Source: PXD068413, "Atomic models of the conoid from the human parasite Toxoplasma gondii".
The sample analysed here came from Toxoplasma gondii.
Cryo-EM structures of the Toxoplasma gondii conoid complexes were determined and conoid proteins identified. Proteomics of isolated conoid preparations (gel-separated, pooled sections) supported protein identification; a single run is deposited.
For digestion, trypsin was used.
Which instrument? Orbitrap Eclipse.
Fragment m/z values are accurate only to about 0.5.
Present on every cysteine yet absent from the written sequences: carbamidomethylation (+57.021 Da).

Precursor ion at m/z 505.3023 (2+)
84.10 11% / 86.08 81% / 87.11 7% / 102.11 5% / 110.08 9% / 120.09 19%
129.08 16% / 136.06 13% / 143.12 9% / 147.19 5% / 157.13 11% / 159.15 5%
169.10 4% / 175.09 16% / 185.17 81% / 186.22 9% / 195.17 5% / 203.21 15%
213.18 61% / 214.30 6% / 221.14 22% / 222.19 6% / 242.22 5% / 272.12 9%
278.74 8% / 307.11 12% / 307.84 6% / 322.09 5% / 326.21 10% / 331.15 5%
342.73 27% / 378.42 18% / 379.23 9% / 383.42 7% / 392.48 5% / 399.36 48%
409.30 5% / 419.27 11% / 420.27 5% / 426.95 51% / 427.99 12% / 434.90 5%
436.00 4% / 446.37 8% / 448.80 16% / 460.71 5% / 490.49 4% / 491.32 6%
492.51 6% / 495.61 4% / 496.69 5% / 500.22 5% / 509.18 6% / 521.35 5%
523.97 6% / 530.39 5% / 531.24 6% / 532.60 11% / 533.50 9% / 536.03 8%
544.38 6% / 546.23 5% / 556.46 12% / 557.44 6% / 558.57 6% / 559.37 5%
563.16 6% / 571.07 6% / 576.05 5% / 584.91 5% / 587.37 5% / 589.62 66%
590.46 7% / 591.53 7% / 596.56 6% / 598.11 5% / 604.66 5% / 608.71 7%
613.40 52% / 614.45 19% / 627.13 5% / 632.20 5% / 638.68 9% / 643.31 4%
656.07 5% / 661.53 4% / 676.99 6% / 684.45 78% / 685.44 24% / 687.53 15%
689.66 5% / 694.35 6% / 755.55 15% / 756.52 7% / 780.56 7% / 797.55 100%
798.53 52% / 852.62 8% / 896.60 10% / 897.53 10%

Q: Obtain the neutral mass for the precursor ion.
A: 1008.590 Da, calculated as (m/z − 1.00728) × 2.

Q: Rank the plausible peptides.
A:
* LVLAGHLMR (firm)

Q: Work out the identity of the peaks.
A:
mz,ion
175.09,y1
419.27,y3
556.46,y4
278.74,y4++
613.40,y5
684.45,y6
342.73,y6++
797.55,y7
399.36,y7++
896.60,y8
448.80,y8++
213.18,b2
326.21,b3
591.53,b6
157.13,y1-H2O
195.17,b2-H2O
185.17,a2
110.08,H immonium
614.45,y5 iso1
685.44,y6 iso1
798.53,y7 iso1

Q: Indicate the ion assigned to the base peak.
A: That peak, m/z 797.55, is y7: the last 7 residues (LAGHLMR), charge 1+.

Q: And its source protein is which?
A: Myosin H (TGME49_243250, A0A125YQD4), residues 1059 to 1067.

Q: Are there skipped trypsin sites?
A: Missed sites: 0.